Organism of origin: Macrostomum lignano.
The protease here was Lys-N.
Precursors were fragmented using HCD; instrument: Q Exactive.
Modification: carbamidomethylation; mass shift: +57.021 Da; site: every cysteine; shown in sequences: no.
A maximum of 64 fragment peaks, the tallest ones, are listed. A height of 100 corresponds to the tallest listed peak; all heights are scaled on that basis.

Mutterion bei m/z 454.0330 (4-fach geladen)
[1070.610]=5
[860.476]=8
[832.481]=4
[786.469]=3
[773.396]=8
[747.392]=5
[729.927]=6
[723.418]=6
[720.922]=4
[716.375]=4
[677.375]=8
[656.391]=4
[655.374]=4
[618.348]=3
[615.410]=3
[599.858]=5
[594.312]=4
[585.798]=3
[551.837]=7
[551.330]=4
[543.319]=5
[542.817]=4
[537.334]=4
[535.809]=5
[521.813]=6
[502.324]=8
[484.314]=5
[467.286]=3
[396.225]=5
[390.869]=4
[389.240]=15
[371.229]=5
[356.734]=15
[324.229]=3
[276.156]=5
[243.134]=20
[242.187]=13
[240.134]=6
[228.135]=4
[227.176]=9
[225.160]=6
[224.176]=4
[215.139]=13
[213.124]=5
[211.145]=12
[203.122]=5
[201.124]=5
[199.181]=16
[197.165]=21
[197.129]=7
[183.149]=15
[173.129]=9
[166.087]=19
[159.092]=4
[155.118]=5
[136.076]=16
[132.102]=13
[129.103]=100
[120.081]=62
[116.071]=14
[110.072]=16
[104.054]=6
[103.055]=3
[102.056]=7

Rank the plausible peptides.
KILEINPRHPLIKEL, confident

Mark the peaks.
immonium E	102.06
immonium H	110.07
y1	132.10
b2-H2O	224.18
b2-NH3	225.16
b2	242.19
y2-H2O	243.13
int PLI	324.23
y6^2	356.73
y3-H2O	371.23
y3	389.24
b4-NH3	467.29
b4	484.31
y4	502.32
b9-NH3^2	542.82
b9-NH3^2 isotope	543.32
b9^2	551.33
y9^2	551.84
b10^2	599.86
y5	615.41
y12-H2O^2	720.92
y12^2	729.93
y13^2	786.47

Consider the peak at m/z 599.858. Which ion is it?
The peak at m/z 599.858 is b10^2: the first 10 residues (KILEINPRHP), charge 2+.

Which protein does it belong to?
HATPase_c domain-containing protein (A0A1I8IB98), residues 682 to 696 (shared; other genes: 9).

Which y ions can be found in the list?
y1, y3, y4, y5, y6, y9, y12 and y13.